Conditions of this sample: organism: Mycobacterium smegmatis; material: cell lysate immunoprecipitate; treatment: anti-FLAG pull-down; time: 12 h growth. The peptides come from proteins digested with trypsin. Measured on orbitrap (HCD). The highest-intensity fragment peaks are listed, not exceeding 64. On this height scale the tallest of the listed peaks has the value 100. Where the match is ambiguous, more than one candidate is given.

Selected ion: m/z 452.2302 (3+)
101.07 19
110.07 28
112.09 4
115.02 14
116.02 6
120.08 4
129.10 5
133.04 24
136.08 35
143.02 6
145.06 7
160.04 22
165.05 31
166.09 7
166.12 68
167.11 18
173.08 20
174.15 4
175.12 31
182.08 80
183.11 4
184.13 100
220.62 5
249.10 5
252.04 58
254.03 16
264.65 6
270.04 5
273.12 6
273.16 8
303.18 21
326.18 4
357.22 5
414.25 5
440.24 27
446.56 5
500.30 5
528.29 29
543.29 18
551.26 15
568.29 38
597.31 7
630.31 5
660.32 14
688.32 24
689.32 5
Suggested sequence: RVTGNC[+57.0215]VQHQR
Est. probability: 0.99
Other possibilities: none
Formula: C53H91N23O17S
Mass error: +0.3 ppm
Explained intensity: 36%
Bond coverage: 8 of 10
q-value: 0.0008
Precursor neutral mass: 1353.669 Da
Residues the ladder does not order: R1-T3
Annotated peaks:
101.07 19 Q immonium
110.07 28 H immonium
112.09 4 R-17 immonium
115.02 14 none
116.02 6 none
120.08 4 b2-17^2
129.10 5 none
133.04 24 C(cam) immonium
136.08 35 none
143.02 6 none
145.06 7 none
160.04 22 none
165.05 31 none
166.09 7 none
166.12 68 none
167.11 18 none
173.08 20 none
174.15 4 none
175.12 31 y1
182.08 80 none
183.11 4 none
184.13 100 none
220.62 5 y3^2
249.10 5 none
252.04 58 none
254.03 16 none
264.65 6 b5^2
270.04 5 none
273.12 6 int TGN
273.16 8 none
303.18 21 y2
326.18 4 none
357.22 5 b3
414.25 5 b4
440.24 27 y3
446.56 5 precursor-17^3
500.30 5 a5
528.29 29 b5
543.29 18 none
551.26 15 y4-17
568.29 38 y4
597.31 7 none
630.31 5 none
660.32 14 a6
688.32 24 b6
689.32 5 none